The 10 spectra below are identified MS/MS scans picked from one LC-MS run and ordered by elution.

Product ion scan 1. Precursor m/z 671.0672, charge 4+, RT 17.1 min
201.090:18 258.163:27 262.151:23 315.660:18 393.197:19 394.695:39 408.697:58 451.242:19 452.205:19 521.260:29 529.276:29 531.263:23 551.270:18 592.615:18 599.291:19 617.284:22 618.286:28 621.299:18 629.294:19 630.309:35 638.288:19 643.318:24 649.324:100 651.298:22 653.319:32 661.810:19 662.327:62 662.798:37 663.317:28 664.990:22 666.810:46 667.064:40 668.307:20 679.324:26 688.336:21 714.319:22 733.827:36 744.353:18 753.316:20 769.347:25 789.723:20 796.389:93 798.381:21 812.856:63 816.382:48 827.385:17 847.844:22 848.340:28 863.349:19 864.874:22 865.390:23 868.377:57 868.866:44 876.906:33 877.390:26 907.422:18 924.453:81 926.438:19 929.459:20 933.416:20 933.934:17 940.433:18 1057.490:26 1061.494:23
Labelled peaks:
| m/z | ion |
|---|---|
| 201.090 | b2 |
| 262.151 | y2 |
| 393.197 | y3 |
| 408.697 | b7++ |
| 521.260 | y4 |
| 529.276 | b9++ |
| 531.263 | y8++ |
| 551.270 | b5 |
| 599.291 | b11-H2O++ |
| 618.286 | y10++ |
| 629.294 | b17+++ |
| 649.324 | y5 |
| 666.810 | precursor-NH3++++ |
| 667.064 | precursor-NH3++++ isotope |
| 668.307 | y17+++ |
| 679.324 | b6 |
| 733.827 | y12++ |
| 769.347 | y13++ |
| 789.723 | y20+++ |
| 796.389 | y6 |
| 798.381 | b7-H2O |
| 812.856 | y14++ |
| 816.382 | b7 |
| 868.377 | y15-NH3++ |
| 876.906 | y15++ |
| 907.422 | y7-NH3 |
| 924.453 | y7 |
| 929.459 | b8 |
| 933.416 | y16++ |
| 1057.490 | y18-NH3++ |
| 1061.494 | y8 |
Candidate: AENHVQHLQSAC[Carbamidomethyl]ASSHQFQQMSR
Posterior probability: 0.99
Mods: carbamidomethylation on C12; Precursor error: +15.4 ppm

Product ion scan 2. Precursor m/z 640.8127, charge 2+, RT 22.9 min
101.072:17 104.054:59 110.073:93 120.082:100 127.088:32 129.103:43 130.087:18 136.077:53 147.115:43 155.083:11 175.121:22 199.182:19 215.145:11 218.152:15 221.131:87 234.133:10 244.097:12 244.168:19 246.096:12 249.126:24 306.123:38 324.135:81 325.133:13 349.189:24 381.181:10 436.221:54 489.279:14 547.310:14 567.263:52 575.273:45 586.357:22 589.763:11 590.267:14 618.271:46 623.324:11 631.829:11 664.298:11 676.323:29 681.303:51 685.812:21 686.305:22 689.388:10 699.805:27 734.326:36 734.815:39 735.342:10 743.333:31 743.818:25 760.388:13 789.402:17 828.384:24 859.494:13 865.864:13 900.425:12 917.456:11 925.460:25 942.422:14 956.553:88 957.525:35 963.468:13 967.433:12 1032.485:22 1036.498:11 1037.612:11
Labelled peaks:
| m/z | ion |
|---|---|
| 101.072 | Q immonium |
| 120.082 | F immonium |
| 129.103 | y1-H2O |
| 130.087 | y1-NH3 |
| 147.115 | y1 |
| 221.131 | a2 |
| 249.126 | b2 |
| 575.273 | y5 |
| 676.323 | y6 |
| 789.402 | y7 |
| 900.425 | b8-H2O |
| 917.456 | y8 |
| 1032.485 | y9 |
Candidate: TFDQLTPDESK
Posterior probability: 0.99
Mods: none; Precursor error: +13.8 ppm
Apparently also in the isolation window: GEHPGLSIGDVAK [z=2] - y2 218.152, b3 324.135, y7 689.388, y9 859.494, y10 956.553, b10 963.468

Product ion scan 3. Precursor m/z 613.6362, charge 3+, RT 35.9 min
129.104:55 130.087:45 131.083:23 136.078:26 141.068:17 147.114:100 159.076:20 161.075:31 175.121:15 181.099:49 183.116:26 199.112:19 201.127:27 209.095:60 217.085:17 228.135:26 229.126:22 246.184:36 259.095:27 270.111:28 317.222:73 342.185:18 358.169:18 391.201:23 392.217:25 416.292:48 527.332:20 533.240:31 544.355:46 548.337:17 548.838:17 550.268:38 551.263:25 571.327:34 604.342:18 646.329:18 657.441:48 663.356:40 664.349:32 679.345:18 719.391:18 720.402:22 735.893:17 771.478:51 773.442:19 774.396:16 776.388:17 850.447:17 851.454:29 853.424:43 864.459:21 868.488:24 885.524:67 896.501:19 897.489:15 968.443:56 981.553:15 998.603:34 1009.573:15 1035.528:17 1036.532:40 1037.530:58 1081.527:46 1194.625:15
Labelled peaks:
| m/z | ion |
|---|---|
| 129.104 | y1-H2O |
| 130.087 | y1-NH3 |
| 131.083 | a2 |
| 136.078 | Y immonium |
| 141.068 | b2-H2O |
| 147.114 | y1 |
| 159.076 | b2 |
| 270.111 | b3-H2O |
| 776.388 | y13++ |
| 968.443 | y8 |
| 1081.527 | y9 |
Candidate: ASEVEEILDGNDEKYK
Posterior probability: 0.90
Mods: none; Precursor error: +15.5 ppm

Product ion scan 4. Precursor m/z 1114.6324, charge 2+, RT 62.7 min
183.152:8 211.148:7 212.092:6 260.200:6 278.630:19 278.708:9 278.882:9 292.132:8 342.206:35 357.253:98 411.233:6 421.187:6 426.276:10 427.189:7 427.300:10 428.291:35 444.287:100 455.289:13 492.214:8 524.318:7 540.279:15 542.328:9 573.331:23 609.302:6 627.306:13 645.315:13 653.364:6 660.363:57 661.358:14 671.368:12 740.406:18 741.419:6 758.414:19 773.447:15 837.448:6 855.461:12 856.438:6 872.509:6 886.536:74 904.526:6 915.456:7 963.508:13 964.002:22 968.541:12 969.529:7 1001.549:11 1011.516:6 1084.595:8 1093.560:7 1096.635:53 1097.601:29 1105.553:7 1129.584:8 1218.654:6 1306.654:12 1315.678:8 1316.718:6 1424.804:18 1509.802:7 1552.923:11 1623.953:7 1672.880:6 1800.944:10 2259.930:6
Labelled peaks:
| m/z | ion |
|---|---|
| 260.200 | y2 |
| 292.132 | b2 |
| 428.291 | y4 |
| 492.214 | b4 |
| 904.526 | y18++ |
| 1424.804 | y14 |
| 1552.923 | y15 |
| 1623.953 | y16 |
| 1672.880 | b16 |
| 1800.944 | b17 |
Candidate: YQEALAKGDVTAQIALQPALK
Posterior probability: 0.90
Mods: none; Precursor error: +13.0 ppm

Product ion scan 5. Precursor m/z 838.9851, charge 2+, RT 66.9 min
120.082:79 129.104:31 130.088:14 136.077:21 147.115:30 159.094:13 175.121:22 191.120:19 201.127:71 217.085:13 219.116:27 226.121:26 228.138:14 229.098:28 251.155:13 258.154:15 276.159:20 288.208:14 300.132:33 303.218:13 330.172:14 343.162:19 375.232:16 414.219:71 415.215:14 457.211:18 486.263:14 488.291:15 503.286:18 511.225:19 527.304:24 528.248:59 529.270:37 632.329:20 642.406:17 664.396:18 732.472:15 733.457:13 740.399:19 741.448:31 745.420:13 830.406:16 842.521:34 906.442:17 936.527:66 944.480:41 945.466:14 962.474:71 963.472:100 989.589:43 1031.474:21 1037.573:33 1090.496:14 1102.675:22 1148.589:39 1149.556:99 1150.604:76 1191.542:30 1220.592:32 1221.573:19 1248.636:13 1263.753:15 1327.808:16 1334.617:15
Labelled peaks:
| m/z | ion |
|---|---|
| 136.077 | Y immonium |
| 175.121 | y1 |
| 288.208 | y2 |
| 414.219 | b3 |
| 527.304 | b4 |
| 529.270 | y4-NH3 |
| 740.399 | y6 |
| 741.448 | b6 |
| 936.527 | y8 |
| 1037.573 | y9 |
| 1263.753 | y11 |
Candidate: LYHILTPVPPEELR
Posterior probability: 0.99
Mods: none; Precursor error: +15.4 ppm

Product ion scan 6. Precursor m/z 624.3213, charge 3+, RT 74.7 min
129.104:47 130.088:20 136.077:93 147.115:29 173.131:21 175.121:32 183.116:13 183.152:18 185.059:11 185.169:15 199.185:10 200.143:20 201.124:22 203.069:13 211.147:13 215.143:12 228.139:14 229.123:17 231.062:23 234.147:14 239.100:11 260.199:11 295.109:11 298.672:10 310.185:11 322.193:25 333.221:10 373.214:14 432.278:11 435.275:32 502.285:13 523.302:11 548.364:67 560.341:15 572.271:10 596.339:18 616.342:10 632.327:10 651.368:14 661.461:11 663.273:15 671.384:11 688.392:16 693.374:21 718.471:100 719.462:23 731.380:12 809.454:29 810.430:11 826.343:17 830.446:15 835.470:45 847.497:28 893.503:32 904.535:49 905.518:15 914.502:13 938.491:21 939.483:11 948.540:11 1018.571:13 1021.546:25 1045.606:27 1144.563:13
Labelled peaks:
| m/z | ion |
|---|---|
| 129.104 | y1-H2O |
| 130.088 | y1-NH3 |
| 136.077 | Y immonium |
| 147.115 | y1 |
| 234.147 | y2 |
| 432.278 | y4 |
| 523.302 | y9++ |
| 560.341 | y5 |
| 671.384 | y6-NH3 |
| 688.392 | y6 |
| 835.470 | y7 |
| 948.540 | y8 |
| 1045.606 | y9 |
Candidate: LC[Carbamidomethyl]QTC[Carbamidomethyl]YPLFQQVVSK
Posterior probability: 0.99
Mods: carbamidomethylation on C2 and carbamidomethylation on C5; Precursor error: +16.2 ppm

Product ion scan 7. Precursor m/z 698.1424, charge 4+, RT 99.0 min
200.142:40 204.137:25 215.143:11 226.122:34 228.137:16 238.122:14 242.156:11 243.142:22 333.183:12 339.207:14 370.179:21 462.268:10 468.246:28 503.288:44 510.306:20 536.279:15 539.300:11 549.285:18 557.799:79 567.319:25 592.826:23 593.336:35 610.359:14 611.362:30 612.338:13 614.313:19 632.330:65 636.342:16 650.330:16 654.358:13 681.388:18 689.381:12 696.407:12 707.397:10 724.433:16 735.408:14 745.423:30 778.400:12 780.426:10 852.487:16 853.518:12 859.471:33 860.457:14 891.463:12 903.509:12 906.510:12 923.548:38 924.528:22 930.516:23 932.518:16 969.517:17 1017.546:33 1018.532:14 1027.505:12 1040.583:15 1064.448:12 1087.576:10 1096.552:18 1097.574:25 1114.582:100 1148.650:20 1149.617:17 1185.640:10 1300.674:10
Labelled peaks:
| m/z | ion |
|---|---|
| 200.142 | internal-NI-CO |
| 204.137 | y2 |
| 215.143 | internal-LT |
| 226.122 | b3-NH3 |
| 228.137 | internal-NI |
| 243.142 | b3 |
| 333.183 | y3 |
| 339.207 | internal-PQL |
| 462.268 | b10++ |
| 468.246 | internal-PQLE |
| 503.288 | y5 |
| 510.306 | b6 |
| 549.285 | y11-NH3++ |
| 557.799 | y11++ |
| 567.319 | internal-PQLEV |
| 593.336 | b7-H2O |
| 610.359 | internal-PGLTIQ |
| 611.362 | b7 |
| 614.313 | y6-H2O |
| 632.330 | y6 |
| 707.397 | b8-NH3 |
| 724.433 | b8 |
| 745.423 | y7 |
| 780.426 | b16-NH3++ |
| 852.487 | b9 |
| 859.471 | y8 |
| 906.510 | b10-NH3 |
| 923.548 | b10 |
| 930.516 | b19++ |
| 969.517 | y19++ |
| 1017.546 | y10 |
| 1096.552 | y11-H2O |
| 1097.574 | y11-NH3 |
| 1114.582 | y11 |
| 1148.650 | b12 |
| 1300.674 | y13 |
Candidate: GGKPGLTIQAPQLEVSVPSANIEGLEGK
Posterior probability: 0.99
Mods: none; Precursor error: +15.5 ppm

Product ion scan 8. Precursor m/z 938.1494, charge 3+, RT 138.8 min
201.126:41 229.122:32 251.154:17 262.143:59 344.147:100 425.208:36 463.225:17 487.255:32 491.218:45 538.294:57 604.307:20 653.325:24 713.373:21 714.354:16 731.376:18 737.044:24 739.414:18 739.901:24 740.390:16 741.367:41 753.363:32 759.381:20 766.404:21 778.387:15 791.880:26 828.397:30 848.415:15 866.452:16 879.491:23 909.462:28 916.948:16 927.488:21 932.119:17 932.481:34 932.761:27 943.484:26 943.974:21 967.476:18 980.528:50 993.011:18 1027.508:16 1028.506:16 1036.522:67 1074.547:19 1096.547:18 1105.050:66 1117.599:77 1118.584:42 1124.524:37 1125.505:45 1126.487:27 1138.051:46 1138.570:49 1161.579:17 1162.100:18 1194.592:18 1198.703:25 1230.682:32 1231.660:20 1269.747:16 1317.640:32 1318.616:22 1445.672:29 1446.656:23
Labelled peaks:
| m/z | ion |
|---|---|
| 201.126 | a2 |
| 229.122 | b2 |
| 251.154 | internal-LH |
| 262.143 | y2 |
| 344.147 | b3 |
| 425.208 | y3 |
| 463.225 | a4 |
| 491.218 | b4 |
| 538.294 | y4 |
| 604.307 | b5 |
| 653.325 | y5 |
| 713.373 | a6 |
| 739.414 | y12-H2O++ |
| 739.901 | y12-NH3++ |
| 741.367 | b6 |
| 766.404 | y6 |
| 791.880 | b13++ |
| 828.397 | b7 |
| 848.415 | b14++ |
| 879.491 | y7 |
| 909.462 | b8-H2O |
| 916.948 | b15++ |
| 932.119 | precursor-H2O+++ |
| 932.481 | precursor-NH3+++ |
| 943.484 | y15++ |
| 967.476 | b16++ |
| 980.528 | y8 |
| 993.011 | y16++ |
| 1027.508 | y17-H2O++ |
| 1036.522 | y17++ |
| 1074.547 | b9 |
| 1096.547 | y18-NH3++ |
| 1105.050 | y18++ |
| 1117.599 | y9 |
| 1138.051 | b19++ |
| 1161.579 | y19++ |
| 1194.592 | b20++ |
| 1230.682 | y10 |
| 1317.640 | b11 |
| 1445.672 | b12 |
Candidate: DLDFLHSVFQDQHLHTLLDLYDK
Posterior probability: 0.99
Mods: none; Precursor error: +14.1 ppm

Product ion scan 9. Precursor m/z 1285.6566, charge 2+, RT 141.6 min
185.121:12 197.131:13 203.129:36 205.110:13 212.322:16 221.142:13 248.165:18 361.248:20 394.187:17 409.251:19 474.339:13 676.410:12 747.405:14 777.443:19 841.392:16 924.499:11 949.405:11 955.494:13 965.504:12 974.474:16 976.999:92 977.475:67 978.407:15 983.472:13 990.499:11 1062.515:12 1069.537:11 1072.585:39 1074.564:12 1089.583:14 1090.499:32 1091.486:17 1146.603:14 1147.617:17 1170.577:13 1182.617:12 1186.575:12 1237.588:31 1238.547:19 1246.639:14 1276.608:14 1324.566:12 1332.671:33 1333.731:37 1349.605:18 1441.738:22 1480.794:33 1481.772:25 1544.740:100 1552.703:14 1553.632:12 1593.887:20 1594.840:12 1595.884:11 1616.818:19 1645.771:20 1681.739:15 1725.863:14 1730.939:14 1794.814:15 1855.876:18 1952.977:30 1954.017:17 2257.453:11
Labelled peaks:
| m/z | ion |
|---|---|
| 248.165 | y2 |
| 361.248 | y3 |
| 394.187 | b3 |
| 676.410 | y6 |
| 777.443 | y7 |
| 983.472 | b17++ |
| 1147.617 | y10 |
| 1170.577 | y20++ |
| 1276.608 | precursor-H2O++ |
| 1324.566 | b11 |
| 1333.731 | y12 |
| 1480.794 | y13 |
| 1552.703 | b13 |
| 1593.887 | y14 |
| 1730.939 | y15 |
Candidate: VMYMGEEHLFSVEQITAMLLTK
Posterior probability: 0.99
Mods: none; Precursor error: +13.8 ppm

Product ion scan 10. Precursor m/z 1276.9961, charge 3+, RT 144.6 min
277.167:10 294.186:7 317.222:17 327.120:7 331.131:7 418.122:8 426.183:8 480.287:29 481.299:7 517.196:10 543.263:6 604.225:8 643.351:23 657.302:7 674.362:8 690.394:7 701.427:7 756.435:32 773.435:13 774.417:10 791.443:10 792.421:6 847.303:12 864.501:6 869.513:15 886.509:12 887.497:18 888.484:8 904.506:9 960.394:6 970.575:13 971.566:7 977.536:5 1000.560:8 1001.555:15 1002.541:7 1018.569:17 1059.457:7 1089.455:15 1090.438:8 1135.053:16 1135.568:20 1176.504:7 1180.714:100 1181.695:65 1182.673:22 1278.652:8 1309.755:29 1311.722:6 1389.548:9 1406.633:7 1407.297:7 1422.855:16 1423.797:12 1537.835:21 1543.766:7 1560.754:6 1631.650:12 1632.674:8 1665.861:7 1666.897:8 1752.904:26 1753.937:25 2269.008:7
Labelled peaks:
| m/z | ion |
|---|---|
| 317.222 | y3 |
| 331.131 | internal-SQD |
| 418.122 | internal-PC[Carbamidomethyl]C[Carbamidomethyl] |
| 480.287 | y4 |
| 517.196 | internal-PC[Carbamidomethyl]C[Carbamidomethyl]V |
| 604.225 | internal-PC[Carbamidomethyl]C[Carbamidomethyl]VS |
| 643.351 | y5 |
| 690.394 | b6 |
| 701.427 | internal-PLTILY |
| 756.435 | y6 |
| 773.435 | b7-H2O |
| 774.417 | b7-NH3 |
| 791.443 | b7 |
| 869.513 | y7 |
| 886.509 | b8-H2O |
| 887.497 | b8-NH3 |
| 904.506 | b8 |
| 970.575 | y8 |
| 1000.560 | b9-H2O |
| 1001.555 | b9-NH3 |
| 1018.569 | b9 |
| 1180.714 | y10 |
| 1309.755 | y11 |
| 1422.855 | y12 |
| 1543.766 | b15-NH3 |
Candidate: VLSLYNTINPEASASPC[Carbamidomethyl]C[Carbamidomethyl]VSQDLEPLTILYYIGK
Posterior probability: 0.90
Mods: carbamidomethylation on C17 and carbamidomethylation on C18; Precursor error: +17.3 ppm

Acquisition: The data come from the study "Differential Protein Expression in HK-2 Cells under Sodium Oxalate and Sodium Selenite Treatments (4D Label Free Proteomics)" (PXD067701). Taxonomy: Homo sapiens. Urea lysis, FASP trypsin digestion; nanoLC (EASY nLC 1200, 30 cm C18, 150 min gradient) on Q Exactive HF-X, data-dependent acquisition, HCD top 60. Sample details: strain: HK-2; material: cells. The proteins had been digested by trypsin. Fragmentation = HCD.